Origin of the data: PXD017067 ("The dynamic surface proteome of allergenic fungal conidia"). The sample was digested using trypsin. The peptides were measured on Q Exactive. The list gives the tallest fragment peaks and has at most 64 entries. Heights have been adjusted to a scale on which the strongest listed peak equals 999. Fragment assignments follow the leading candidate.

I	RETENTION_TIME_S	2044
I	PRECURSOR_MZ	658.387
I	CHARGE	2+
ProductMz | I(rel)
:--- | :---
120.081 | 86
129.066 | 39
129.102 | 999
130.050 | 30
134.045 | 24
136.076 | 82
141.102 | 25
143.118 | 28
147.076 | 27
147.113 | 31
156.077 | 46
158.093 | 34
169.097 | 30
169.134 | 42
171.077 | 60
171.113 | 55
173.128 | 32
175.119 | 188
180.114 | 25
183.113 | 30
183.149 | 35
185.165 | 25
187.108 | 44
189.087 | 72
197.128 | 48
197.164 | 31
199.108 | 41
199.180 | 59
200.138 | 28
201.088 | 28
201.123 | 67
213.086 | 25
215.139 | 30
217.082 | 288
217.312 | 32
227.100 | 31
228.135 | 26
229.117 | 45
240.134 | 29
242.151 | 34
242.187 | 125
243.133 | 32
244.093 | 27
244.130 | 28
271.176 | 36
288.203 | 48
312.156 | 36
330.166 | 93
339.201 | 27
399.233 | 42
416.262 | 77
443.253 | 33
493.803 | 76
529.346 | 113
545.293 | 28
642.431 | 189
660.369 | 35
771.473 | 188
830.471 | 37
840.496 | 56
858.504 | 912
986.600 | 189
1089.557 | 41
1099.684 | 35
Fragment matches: 158.093 y1-NH3, 175.119 y1, 189.087 a2, 201.123 int(DL-CO), 215.139 int(EL-CO), 217.082 b2, 229.117 int(DL), 242.151 int(IQ), 242.187 int(LK), 243.133 int(EL), 271.176 y2-NH3, 288.203 y2, 312.156 b3-H2O, 330.166 b3, 399.233 y3-NH3, 416.262 y3, 443.253 int(SELI), 493.803 y8^2, 529.346 y4, 545.293 b5, 642.431 y5, 771.473 y6, 840.496 y7-H2O, 858.504 y7, 986.600 y8, 1099.684 y9
Peptide call: TDLKSELIQLR (fairly confident, 90%)
Modifications: none
Intensity explained: 56%
Bonds covered: 9 of 10
From protein: 60S ribosomal protein-like protein L35 (AA0117_g150, A0A177DRK0)